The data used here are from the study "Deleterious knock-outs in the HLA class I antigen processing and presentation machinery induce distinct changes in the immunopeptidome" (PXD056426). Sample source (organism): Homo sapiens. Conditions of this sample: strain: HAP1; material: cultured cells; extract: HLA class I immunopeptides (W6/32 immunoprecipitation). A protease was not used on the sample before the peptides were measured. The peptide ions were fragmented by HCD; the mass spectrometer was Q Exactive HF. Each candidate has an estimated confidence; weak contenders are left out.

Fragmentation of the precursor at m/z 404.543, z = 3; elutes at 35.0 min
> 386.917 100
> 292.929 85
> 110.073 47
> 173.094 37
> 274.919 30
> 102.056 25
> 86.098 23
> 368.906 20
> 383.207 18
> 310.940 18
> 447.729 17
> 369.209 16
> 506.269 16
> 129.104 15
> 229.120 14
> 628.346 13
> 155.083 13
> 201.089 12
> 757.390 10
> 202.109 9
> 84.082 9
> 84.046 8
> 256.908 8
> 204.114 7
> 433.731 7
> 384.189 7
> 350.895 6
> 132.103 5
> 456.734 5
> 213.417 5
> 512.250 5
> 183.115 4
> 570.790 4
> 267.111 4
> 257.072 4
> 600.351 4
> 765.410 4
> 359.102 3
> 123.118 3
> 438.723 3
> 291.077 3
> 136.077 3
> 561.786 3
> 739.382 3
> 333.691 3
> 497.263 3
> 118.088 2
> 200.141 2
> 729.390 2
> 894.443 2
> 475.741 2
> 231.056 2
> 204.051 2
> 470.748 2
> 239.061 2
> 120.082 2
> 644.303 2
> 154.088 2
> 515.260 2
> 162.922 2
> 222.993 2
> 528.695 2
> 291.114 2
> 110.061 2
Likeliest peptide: AEADRTAIHEV [near certain, 99%]
Chemical formula: C50H82N16O19 | Bonds covered: 6 of 10 | Protein match: DNA replication licensing factor MCM7 (MCM7, P33993) | Residues: 451-461 | Order not shown by the fragments: D4-T6, A7-I8, H9-E10
Interpreted peaks: 84.046 (immonium E-H2O), 86.098 (immonium L/I), 102.056 (immonium E), 110.073 (immonium H), 118.088 (y_1), 173.094 (a_2), 201.089 (b_2), 229.120 (y_2-H2O), 384.189 (y_3), 470.748 (y_8++), 506.269 (y_9++), 561.786 (y_10-H2O++), 570.790 (y_10++), 644.303 (b_6)